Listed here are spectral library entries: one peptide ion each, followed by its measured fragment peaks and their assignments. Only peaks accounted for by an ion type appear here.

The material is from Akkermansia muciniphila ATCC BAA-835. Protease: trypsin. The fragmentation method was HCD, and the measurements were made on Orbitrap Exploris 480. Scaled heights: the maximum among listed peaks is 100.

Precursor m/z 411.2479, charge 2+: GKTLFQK
* [129.102:100] [y1-18]
* [636.370:54] [y5]
* [186.123:26] [b2]
* [422.239:19] [y3]
* [535.324:13] [y4]
* [147.113:12] [y1]
* [258.144:10] [y2-17]
* [275.171:10] [y2]
* [402.243:9] [parent-18^2]
* [276.134:9] [int FQ]
* [215.139:8] [int TL]
* [130.086:8] [y1-17]
* [120.081:7] [imm F]
* [257.160:6] [y2-18]
* [169.097:6] [b2-17]
* [618.358:5] [y5-18]
* [402.737:5] [parent-17^2]
* [101.071:5] [imm Q]
* [619.346:5] [y5-17]
* [362.207:4] [int TLF]
* [287.170:4] [b3]
* [382.736:3] [y6^2]
* [269.161:3] [b3-18]
* [529.313:3] [b5-18]
* [187.144:3] [int TL-28]
* [400.254:3] [b4]
* [374.220:3] [y6-17^2]
* [675.380:2] [b6]
* [382.244:2] [b4-18]
* [490.267:2] [int TLFQ]
* [389.217:2] [int LFQ]
* [658.359:2] [b6-17]
* [657.370:2] [b6-18]
* [547.324:2] [b5]
* [405.212:2] [y3-17]
* [518.299:2] [y4-17]
* [344.197:2] [int TLF-18]
* [168.113:1] [b2-18]
* [261.160:1] [int LF]
How sure: 99%

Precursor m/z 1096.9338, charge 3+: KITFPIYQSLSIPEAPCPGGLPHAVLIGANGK
* [950.002:100] [y20^2 iso1]
* [949.503:68] [y20^2]
* [1076.619:66] [y11]
* [701.406:55] [y15^2 iso1]
* [1391.802:54] [b12]
* [801.436:53] [y17^2 iso1]
* [800.936:47] [y17^2]
* [700.904:46] [y15^2]
* [298.140:42] [int PEA]
* [446.235:34] [y5]
* [129.102:33] [y1-18]
* [1601.859:32] [y17 iso1]
* [490.302:31] [b4]
* [1600.852:28] [y17]
* [1373.778:26] [b12-18]
* [538.813:24] [y11^2]
* [672.407:24] [y7]
* [836.456:23] [y18^2]
* [1260.687:19] [b11-18]
* [559.320:19] [y6]
* [1078.606:18] [b9]
* [1278.710:17] [b11]
* [842.503:17] [y9]
* [498.200:14] [int PEAPC]
* [318.178:13] [y3]
* [1191.659:13] [b10]
* [700.442:12] [b6]
* [863.500:12] [b7]
* [462.308:12] [a4]
How sure: 99%

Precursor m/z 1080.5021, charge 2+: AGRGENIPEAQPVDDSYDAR
* [246.156:100] [y2]
* [611.278:47] [y5]
* [726.304:37] [y6]
* [1071.997:26] [parent-17^2]
* [1434.699:23] [b14]
* [1549.726:21] [b15]
* [1071.506:14] [parent-18^2]
* [1462.644:13] [y13]
* [698.356:12] [b7]
* [1037.457:11] [y9]
* [924.451:11] [b9]
* [1123.549:11] [b11]
* [175.119:10] [y1]
* [1236.551:8] [y11]
* [471.230:7] [b5]
* [670.361:6] [a7]
* [285.166:5] [b3]
* [585.275:5] [b6]
* [681.332:4] [b7-17]
* [995.485:3] [b10]
* [841.332:3] [y7]
* [1020.421:3] [y9-17]
* [568.251:3] [b6-17]
* [229.129:2] [y2-17]
* [361.185:2] [y3]
* [1016.470:2] [y18^2]
* [344.158:2] [y3-17]
* [1689.772:2] [y15]
* [426.197:2] [int PEAQ]
* [1095.559:2] [a11]
* [896.464:2] [a9]
* [824.311:1] [y7-17]
* [1875.852:1] [y17]
How sure: 99%